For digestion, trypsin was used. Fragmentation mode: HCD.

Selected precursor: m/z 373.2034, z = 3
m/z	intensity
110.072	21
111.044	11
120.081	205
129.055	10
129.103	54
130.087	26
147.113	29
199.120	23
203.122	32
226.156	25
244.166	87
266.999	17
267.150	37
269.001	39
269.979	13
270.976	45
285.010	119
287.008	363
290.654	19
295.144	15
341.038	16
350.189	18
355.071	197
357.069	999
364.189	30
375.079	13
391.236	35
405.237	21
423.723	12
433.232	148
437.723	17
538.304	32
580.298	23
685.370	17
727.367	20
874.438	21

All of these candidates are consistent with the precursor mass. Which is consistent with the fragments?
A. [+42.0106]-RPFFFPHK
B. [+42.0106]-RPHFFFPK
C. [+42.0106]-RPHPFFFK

[+42.0106]-RPHFFFPK, candidate B. For the b and y ions, the match counts are 2 for A, 13 for B and 4 for C.

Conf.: very strong
Annotation: [(147.113, "y1"), (244.166, "y2"), (391.236, "y3"), (538.304, "y4"), (685.370, "y5"), (199.120, "b1"), (433.232, "b3"), (580.298, "b4"), (290.654, "b4(2+)"), (727.367, "b5"), (364.189, "b5(2+)"), (874.438, "b6"), (437.723, "b6(2+)"), (129.103, "y1-H2O"), (130.087, "y1-NH3"), (226.156, "y2-H2O"), (405.237, "a3"), (110.072, "H immonium"), (120.081, "F immonium")]